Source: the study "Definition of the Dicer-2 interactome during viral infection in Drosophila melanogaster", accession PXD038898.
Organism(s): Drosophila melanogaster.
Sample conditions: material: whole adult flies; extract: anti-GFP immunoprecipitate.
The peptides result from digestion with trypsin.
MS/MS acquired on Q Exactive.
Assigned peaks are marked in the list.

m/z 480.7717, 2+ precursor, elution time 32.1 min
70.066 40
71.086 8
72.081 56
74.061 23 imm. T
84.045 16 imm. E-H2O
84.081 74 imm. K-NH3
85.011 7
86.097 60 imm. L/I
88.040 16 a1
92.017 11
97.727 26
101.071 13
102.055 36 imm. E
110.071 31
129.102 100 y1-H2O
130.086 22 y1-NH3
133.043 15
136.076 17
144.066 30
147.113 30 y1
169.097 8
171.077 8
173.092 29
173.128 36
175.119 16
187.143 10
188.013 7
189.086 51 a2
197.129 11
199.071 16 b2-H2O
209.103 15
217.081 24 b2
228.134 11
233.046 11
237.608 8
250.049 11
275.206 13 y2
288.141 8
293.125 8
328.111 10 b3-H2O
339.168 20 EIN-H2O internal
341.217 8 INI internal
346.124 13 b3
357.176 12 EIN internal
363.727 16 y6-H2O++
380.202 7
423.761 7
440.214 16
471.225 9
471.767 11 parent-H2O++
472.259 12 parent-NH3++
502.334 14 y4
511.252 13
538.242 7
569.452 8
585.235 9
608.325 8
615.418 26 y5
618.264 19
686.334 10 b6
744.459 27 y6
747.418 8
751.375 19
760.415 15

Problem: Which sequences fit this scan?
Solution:
- DTEINIKK (confident)